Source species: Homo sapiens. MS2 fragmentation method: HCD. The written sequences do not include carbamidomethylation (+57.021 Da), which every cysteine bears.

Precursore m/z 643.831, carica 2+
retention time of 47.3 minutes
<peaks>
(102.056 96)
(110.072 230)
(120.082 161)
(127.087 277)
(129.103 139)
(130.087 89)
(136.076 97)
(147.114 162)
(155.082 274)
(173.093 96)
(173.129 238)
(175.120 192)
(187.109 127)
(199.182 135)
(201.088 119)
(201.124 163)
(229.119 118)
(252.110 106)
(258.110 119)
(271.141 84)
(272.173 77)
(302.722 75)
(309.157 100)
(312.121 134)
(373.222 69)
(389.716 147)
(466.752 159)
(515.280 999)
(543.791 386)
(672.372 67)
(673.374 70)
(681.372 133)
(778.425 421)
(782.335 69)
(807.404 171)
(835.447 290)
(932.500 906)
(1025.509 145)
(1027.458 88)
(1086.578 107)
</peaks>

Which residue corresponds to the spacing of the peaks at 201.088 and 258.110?
The gap comes to 57.022. The residue that fits is glycine (G), residue mass 57.021.

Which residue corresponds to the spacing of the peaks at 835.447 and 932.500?
gap=97.053; residue=proline (P); residue mass=97.053

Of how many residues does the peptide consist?
Peptide length = 14 residues.

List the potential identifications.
{"AEGPPGPPSGPAPR": "99%"}

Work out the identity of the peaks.
102.06  imm. E
127.09  internal-GP-28
155.08  internal-GP
173.09  a2
175.12  y1
201.09  b2
258.11  b3
272.17  y2
309.16  internal-GPPG
389.72  y8^2+
466.75  y10^2+
515.28  y11^2+
543.79  y12^2+
681.37  y7
778.43  y8
835.45  y9
932.50  y10
1086.58  y12

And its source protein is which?
Target of Myb1 membrane trafficking protein (TOM1, O60784), residues 465 to 478.